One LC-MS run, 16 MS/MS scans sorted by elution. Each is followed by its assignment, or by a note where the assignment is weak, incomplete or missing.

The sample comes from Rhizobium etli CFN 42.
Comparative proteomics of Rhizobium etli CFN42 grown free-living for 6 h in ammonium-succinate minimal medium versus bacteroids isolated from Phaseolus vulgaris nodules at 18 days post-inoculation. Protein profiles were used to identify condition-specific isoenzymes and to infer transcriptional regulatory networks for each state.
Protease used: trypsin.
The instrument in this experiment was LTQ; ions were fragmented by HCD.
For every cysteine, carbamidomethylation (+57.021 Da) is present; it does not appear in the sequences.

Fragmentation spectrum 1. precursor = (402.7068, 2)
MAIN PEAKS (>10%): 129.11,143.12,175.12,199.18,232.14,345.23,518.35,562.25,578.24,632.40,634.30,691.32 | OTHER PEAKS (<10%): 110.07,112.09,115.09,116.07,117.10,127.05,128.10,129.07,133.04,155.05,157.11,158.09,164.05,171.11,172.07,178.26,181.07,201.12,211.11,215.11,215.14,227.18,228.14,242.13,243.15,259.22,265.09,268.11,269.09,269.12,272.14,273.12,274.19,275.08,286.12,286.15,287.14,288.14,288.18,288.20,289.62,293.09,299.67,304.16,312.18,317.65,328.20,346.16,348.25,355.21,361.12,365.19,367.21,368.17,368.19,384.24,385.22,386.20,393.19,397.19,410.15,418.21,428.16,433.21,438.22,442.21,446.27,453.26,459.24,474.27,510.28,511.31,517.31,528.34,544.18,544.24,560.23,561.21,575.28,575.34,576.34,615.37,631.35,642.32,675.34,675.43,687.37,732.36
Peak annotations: 175.12: y1; 274.19: y2; 345.23: y3; 474.27: y4; 634.30: y5; 317.65: y5++; 171.11: b2; 157.11: y1-H2O; 158.09: y1-NH3; 328.20: y3-NH3; 143.12: a2; 361.12: internal-CEA; 112.09: imm R-NH3; 133.04: imm C(cam)
First choice: AVCEAVR (confidence 65%)

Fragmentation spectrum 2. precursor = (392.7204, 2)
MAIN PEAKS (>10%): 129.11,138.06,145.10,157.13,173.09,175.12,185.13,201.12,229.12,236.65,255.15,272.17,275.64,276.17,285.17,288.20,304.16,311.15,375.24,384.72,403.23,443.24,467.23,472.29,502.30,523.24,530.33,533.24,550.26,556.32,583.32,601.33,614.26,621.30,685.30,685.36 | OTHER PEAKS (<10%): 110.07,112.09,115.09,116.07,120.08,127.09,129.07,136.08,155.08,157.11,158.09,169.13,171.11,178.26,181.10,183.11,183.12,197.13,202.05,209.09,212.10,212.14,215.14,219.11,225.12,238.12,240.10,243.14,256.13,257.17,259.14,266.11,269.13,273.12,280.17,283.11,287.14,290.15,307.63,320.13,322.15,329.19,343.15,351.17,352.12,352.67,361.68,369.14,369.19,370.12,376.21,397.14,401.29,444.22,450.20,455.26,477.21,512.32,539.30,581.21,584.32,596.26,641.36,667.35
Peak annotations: 175.12: y1; 272.17: y2; 443.24: y4; 556.32: y5; 685.36: y6; 229.12: b2; 157.11: y1-H2O; 158.09: y1-NH3; 255.15: y2-NH3; 369.19: y3-NH3; 539.30: y5-NH3; 667.35: y6-H2O; 201.12: a2; 269.13: internal-GNP; 112.09: imm R-NH3
First choice: VELGNPR (confidence 85%)
Theoretical neutral mass: 783.4239 Da

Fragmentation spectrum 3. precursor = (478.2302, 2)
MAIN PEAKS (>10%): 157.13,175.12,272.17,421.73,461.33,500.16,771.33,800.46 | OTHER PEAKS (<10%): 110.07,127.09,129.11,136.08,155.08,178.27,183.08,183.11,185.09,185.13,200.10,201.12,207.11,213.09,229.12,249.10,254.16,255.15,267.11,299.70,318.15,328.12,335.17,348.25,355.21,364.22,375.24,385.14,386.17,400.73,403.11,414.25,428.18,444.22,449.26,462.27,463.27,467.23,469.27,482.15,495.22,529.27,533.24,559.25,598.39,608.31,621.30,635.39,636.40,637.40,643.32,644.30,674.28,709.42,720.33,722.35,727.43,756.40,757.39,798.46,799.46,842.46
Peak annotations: 175.12: y1; 272.17: y2; 444.22: y4; 559.25: y5; 674.28: y6; 771.33: y7; 386.17: y7++; 185.13: b2; 254.16: y2-H2O; 255.15: y2-NH3; 157.13: a2; 328.12: internal-PDD; 385.14: internal-PDDG; 403.11: internal-DDGD; 500.16: internal-PDDGD
First choice: AIPDDGDPR (confidence 90%)
Theoretical neutral mass: 954.4407 Da

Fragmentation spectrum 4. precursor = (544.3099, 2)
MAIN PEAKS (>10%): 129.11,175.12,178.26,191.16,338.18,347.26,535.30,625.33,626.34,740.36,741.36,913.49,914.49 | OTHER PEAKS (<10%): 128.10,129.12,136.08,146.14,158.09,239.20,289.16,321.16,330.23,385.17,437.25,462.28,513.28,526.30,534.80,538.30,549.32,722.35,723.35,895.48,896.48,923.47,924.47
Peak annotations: no ion series assigned
First choice: unassigned

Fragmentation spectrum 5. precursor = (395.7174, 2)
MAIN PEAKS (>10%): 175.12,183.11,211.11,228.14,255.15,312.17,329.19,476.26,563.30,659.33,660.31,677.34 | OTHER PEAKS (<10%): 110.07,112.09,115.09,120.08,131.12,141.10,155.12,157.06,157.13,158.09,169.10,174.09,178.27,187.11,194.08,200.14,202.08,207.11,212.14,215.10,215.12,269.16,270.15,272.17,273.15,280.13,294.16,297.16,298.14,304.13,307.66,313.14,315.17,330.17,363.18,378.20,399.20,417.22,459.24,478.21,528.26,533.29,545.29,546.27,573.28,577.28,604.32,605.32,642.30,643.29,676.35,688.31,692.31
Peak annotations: 175.12: y1; 272.17: y2; 329.19: y3; 476.26: y4; 563.30: y5; 677.34: y6; 228.14: b2; 315.17: b3; 158.09: y1-NH3; 255.15: y2-NH3; 312.17: y3-NH3; 459.24: y4-NH3; 545.29: y5-H2O; 546.27: y5-NH3; 273.15: y5-H2O++; 659.33: y6-H2O; 660.31: y6-NH3; 330.17: y6-H2O++; 211.11: b2-NH3; 297.16: b3-H2O; 298.14: b3-NH3; 200.14: a2; 174.09: internal-NS-CO; 202.08: internal-NS; 112.09: imm R-NH3; 120.08: imm F
First choice: LNSFGPR (confidence 95%)
Theoretical neutral mass: 789.4133 Da

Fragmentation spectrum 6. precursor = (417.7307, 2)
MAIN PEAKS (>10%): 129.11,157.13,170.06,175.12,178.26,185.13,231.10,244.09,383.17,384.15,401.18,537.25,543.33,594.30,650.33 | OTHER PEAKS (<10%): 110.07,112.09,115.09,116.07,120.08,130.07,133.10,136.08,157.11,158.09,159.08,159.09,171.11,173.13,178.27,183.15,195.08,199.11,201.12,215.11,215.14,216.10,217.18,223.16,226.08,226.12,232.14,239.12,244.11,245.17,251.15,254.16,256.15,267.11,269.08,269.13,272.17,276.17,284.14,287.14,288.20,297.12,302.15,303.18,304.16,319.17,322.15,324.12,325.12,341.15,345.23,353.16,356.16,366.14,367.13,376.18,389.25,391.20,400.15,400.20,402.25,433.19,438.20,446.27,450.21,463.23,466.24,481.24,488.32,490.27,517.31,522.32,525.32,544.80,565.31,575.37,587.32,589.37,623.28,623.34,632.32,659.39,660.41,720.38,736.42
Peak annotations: 175.12: y1; 319.17: y3; 450.21: y4; 537.25: y5; 269.13: y5++; 650.33: y6; 185.13: b2; 157.11: y1-H2O; 158.09: y1-NH3; 302.15: y3-NH3; 433.19: y4-NH3; 632.32: y6-H2O; 157.13: a2; 112.09: imm R-NH3
First choice: AILSMGSR (confidence 80%)
Probable co-eluting peptide: HGSAIVVPVDTR/3 at m/z 417.57, with 276.17: y2; 353.16: b4; 391.20: y3; 466.24: b5; 490.27: y4; 565.31: b6; 587.32: y5

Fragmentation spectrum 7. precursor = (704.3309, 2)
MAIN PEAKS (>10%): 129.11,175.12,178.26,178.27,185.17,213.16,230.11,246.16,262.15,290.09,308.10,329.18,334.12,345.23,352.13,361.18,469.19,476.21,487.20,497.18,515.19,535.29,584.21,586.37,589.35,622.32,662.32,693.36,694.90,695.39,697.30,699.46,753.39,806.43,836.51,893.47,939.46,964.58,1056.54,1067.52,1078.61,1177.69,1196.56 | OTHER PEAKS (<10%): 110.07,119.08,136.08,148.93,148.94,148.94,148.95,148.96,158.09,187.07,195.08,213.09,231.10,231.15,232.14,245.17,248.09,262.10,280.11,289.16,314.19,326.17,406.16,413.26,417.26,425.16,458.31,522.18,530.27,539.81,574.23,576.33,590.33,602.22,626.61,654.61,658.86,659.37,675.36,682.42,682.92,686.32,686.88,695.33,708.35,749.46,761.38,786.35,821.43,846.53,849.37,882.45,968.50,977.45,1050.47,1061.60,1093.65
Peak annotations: no ion series assigned
First choice: unidentified
Seems to contain ions of: TQVNQHLQIGIR/2 at m/z 703.90, with 175.12: y1; 230.11: b2; 329.18: b3; 345.23: y3; 458.31: y4; 699.46: y6; 821.43: b7; 836.51: y7; 1078.61: y9

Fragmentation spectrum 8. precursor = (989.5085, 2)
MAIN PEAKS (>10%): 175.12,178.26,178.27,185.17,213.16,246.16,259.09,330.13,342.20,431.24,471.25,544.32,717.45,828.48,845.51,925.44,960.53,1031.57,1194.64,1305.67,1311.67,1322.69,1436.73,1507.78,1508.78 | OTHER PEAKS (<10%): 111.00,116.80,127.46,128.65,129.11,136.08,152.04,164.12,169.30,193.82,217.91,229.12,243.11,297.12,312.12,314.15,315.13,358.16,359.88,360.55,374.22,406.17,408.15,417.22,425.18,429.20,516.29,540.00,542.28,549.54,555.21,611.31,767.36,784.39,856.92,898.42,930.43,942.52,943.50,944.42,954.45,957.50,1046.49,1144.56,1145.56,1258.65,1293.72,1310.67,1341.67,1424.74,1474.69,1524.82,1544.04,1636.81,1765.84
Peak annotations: no ion series assigned
First choice: none found

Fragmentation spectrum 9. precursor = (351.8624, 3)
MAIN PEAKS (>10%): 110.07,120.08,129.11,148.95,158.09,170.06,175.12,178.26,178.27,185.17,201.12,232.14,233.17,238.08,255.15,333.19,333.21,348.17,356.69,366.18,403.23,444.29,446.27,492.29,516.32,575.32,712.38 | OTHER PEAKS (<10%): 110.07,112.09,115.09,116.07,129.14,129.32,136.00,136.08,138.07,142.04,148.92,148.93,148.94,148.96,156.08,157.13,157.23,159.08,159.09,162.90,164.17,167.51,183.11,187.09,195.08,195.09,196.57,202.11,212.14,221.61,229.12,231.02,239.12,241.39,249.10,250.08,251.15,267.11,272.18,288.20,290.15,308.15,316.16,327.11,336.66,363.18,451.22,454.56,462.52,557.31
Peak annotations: 175.12: y1; 232.14: y2; 333.19: y3; 446.27: y4; 575.32: y5; 712.38: y6; 356.69: y6++; 229.12: b2; 158.09: y1-NH3; 316.16: y3-NH3; 557.31: y5-H2O; 201.12: a2; 159.08: internal-TG; 239.12: internal-HE-CO; 249.10: internal-HE-H2O; 251.15: internal-LH; 267.11: internal-HE; 366.18: internal-DLH; 110.07: imm H; 112.09: imm R-NH3
First choice: IDLHELTGR (confidence 99%)
Theoretical neutral mass: 1052.5615 Da

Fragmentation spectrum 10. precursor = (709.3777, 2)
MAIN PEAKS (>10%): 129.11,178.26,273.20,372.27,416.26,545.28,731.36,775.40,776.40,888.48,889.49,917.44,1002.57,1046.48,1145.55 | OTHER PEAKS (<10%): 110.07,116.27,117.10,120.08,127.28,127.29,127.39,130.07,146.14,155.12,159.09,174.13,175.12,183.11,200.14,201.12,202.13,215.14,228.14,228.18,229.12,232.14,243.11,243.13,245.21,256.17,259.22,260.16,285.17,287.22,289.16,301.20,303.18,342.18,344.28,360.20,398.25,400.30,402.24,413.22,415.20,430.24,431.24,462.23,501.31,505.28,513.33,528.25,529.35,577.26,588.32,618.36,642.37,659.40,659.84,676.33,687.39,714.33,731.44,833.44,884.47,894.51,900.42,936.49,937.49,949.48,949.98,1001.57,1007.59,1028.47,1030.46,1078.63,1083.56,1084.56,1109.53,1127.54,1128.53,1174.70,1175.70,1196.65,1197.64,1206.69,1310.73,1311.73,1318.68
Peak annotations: no ion series assigned
First choice: no reliable match

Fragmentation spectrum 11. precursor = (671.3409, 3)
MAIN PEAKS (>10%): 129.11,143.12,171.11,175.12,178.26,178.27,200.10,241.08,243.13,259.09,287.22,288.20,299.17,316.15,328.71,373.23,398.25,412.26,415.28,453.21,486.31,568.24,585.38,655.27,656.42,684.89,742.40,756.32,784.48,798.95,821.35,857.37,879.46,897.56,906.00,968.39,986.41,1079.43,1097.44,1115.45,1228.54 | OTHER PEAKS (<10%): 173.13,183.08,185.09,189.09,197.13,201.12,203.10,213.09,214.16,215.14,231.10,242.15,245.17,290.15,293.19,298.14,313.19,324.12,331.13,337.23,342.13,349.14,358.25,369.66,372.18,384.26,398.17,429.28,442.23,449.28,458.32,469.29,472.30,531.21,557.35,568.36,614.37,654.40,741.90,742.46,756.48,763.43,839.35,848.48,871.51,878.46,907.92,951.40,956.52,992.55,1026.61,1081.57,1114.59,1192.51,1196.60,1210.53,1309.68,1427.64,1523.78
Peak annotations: no ion series assigned
First choice: unknown

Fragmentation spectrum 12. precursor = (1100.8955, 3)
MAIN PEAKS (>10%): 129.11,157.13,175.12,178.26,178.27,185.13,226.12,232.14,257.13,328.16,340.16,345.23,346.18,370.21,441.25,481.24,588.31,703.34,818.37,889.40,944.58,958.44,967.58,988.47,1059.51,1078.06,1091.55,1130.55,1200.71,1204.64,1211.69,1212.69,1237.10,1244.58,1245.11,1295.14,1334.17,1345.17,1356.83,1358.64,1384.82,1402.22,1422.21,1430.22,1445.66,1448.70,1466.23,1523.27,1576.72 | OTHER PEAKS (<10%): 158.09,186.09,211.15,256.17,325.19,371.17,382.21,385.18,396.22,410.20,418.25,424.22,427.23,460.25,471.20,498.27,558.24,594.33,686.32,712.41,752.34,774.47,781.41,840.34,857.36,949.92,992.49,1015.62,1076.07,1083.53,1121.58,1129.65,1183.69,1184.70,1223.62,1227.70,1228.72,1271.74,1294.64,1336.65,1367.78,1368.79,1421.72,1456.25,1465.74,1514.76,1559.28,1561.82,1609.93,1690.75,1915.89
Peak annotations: no ion series assigned
First choice: no peptide assigned

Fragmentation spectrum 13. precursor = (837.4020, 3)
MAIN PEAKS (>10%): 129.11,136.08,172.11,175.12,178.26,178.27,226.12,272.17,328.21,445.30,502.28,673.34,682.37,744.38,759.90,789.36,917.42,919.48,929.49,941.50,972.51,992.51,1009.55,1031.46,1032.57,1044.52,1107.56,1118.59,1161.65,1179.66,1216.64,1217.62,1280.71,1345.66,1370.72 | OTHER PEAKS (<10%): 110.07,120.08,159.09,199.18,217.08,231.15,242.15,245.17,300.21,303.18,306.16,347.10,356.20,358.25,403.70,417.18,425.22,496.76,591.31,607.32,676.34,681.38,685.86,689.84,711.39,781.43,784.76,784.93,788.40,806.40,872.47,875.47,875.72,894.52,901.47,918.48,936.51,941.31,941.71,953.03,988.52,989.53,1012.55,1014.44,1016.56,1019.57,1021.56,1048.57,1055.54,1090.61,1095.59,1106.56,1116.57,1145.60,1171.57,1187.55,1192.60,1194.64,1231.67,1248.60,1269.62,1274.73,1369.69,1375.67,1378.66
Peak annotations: no ion series assigned
First choice: unidentified
Seems to contain ions of: LQVEHPITEAITGIDLVHEQIR/3 at m/z 837.79, with 175.12: y1; 242.15: b2; 607.32: b5; 682.37: y5; 781.43: y6; 1009.55: y8; 1118.59: b10; 1231.67: b11

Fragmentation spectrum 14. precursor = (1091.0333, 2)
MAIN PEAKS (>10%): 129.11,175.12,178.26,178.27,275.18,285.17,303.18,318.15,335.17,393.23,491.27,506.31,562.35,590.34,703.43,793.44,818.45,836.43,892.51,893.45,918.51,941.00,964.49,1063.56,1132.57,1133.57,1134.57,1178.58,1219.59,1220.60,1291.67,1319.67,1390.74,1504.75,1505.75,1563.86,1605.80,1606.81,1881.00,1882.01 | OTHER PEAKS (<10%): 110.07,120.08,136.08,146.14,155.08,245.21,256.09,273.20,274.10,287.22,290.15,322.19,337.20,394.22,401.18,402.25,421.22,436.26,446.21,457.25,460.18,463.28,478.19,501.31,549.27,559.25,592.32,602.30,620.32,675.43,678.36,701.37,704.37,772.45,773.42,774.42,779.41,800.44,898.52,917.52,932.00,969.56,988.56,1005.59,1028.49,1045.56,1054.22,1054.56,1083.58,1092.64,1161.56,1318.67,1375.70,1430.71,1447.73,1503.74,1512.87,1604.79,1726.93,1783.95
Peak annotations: 175.12: y1; 303.18: y2; 402.25: y3; 773.42: y6; 1132.57: y9; 1219.59: y10; 1318.67: y11; 1503.74: y13; 1604.79: y14; 274.10: b3; 478.19: b5; 285.17: y2-H2O; 256.09: b3-H2O; 460.18: b5-H2O; 559.25: b6-H2O; 120.08: imm F
First choice: DGTFGVTGQVSPFDEELVQR (confidence 90%)
Theoretical neutral mass: 2180.0386 Da

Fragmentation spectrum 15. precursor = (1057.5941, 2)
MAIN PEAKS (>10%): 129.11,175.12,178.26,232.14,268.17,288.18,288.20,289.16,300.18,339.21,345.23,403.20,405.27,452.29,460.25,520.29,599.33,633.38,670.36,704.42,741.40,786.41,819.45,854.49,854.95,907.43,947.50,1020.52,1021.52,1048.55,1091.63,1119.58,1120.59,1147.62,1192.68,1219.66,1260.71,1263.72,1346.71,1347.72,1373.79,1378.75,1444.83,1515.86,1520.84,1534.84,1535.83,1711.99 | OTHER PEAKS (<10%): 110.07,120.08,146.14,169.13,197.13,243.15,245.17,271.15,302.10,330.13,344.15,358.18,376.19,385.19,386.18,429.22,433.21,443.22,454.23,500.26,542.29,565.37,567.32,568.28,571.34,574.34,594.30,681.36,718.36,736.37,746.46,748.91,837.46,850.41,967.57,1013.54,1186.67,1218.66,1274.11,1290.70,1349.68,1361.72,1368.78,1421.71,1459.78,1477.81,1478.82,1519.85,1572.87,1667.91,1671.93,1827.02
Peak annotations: no ion series assigned
First choice: unidentified

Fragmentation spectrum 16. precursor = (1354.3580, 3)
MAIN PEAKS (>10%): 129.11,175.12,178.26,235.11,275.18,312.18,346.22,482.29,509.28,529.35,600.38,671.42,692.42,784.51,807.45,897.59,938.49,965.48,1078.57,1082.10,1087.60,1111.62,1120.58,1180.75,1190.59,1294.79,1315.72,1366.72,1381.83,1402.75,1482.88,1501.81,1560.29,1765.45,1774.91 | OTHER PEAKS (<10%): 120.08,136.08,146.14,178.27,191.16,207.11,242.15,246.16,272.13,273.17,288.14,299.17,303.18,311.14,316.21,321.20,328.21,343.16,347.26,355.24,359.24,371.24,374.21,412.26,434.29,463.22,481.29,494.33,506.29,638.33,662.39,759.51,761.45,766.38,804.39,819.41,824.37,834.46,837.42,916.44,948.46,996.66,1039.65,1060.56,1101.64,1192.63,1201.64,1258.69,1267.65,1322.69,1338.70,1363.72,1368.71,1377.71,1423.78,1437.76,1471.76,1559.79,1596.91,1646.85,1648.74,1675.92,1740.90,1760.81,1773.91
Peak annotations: 175.12: y1; 246.16: y2; 359.24: y3; 529.35: y5; 600.38: y6; 671.42: y7; 784.51: y8; 897.59: y9; 996.66: y10; 1180.75: y12; 1294.79: y13; 1381.83: y14; 1482.88: y15; 1596.91: y16; 235.11: b2; 463.22: b4; 824.37: b16++; 1760.81: b17; 916.44: b18++; 207.11: a2; 242.15: internal-AGL; 272.13: internal-GDV; 343.16: internal-GDVA; 355.24: internal-VAIA; 120.08: imm F; 136.08: imm Y
First choice: YAVEGTDFDLGHGDVAIAAITSCTNTSNPSVLIAAGLLAR (confidence 90%)
Theoretical neutral mass: 4060.0212 Da